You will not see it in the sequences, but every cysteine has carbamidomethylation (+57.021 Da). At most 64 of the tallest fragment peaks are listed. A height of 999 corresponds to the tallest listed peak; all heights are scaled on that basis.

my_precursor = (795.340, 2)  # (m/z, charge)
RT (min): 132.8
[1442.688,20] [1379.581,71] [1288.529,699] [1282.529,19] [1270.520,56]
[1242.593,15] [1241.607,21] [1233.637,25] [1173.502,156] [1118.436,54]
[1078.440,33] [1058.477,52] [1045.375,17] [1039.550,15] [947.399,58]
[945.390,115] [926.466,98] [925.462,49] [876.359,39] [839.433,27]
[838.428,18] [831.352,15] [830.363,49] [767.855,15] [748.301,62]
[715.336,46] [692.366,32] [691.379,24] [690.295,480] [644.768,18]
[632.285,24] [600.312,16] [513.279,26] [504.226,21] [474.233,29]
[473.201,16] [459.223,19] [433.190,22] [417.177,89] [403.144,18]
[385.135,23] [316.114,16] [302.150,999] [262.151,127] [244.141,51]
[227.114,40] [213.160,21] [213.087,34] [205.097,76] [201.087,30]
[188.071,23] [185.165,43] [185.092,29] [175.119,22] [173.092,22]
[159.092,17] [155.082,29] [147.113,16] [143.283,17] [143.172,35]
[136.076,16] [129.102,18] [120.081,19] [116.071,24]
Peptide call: SRPTASDDDLDDPW (confidence 0.99)
Elemental formula: C66H96N18O28
Matched intensity: 60%
Bonds covered: 10 of 13
Observed mass: 1588.665 Da
Order taken from the database: S1-R2, P3-A5
Fragment matches:
205.097 → y1
302.150 → y2
417.177 → y3
244.141 → b2
513.279 → b5
600.312 → b6
715.336 → b7
830.363 → b8
945.390 → b9
473.201 → b9(2+)
1058.477 → b10
1173.502 → b11
1288.529 → b12
644.768 → b12(2+)
227.114 → b2-NH3
1270.520 → b12-H2O
155.082 → int(TA-H2O)
173.092 → int(TA)
185.092 → int(DP-CO)
213.087 → int(DP)
159.092 → immonium W

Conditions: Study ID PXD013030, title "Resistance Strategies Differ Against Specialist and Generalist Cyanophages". Recorded for this sample: organism: Synechococcus; treatment: cyanophage infection. The sample was digested using trypsin. Setup: Q Exactive, HCD.